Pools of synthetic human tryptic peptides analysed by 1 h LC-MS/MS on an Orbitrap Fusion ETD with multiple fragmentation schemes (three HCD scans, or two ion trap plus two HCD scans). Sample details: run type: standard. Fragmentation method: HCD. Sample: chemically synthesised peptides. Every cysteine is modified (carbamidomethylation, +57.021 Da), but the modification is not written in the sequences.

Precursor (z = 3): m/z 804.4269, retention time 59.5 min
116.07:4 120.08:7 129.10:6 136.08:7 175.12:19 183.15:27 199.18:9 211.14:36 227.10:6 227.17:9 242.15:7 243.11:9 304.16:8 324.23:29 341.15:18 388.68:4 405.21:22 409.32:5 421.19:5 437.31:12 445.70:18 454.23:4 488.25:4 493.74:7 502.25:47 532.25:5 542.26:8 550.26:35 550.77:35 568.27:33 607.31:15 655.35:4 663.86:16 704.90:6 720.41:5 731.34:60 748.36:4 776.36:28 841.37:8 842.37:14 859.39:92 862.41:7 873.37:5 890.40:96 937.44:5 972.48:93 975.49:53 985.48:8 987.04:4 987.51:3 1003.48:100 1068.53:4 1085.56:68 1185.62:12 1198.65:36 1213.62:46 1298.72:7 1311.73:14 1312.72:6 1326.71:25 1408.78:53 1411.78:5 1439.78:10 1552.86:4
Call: REYTPENLPLLLLQYYTER - secure
Modified residues: none | Elemental formula: C111H171N27O33 | Calculated monoisotopic mass: 2410.2533 Da | Bonds covered: 14 of 18
Annotation: 175.12 y1 +R, 304.16 y2 +E, 405.21 y3 +T, 568.27 y4 +Y, 731.34 y5 +Y, 859.39 y6 +Q, 972.48 y7 +L, 1085.56 y8 +L, 1198.65 y9 +L, 1311.73 y10 +L, 1408.78 y11 +P, 704.90 y11++, 550.26 b4, 776.36 b6 +PE, 388.68 b6++, 890.40 b7 +N, 445.70 b7++, 1003.48 b8 +L, 502.25 b8++, 550.77 b9++ +P, 1213.62 b10 +L, 607.31 b10++, 1326.71 b11 +L, 663.86 b11++, 1439.78 b12 +L, 842.37 y6-NH3, 421.19 y6-H2O++, 1068.53 y8-NH3, 532.25 b4-H2O, 493.74 b8-NH3++, 542.26 b9-NH3++, 748.36 a6, 862.41 a7, 975.49 a8, 1185.62 a10, 1298.72 a11, 183.15 internal LP-CO, 199.18 internal LL-CO, 211.14 internal LP, 227.10 internal PE, 227.17 internal LL, 242.15 internal LQ, 324.23 internal LPL, 341.15 internal PEN, 437.31 internal LPLL, 454.23 internal PENL, 136.08 imm(Y)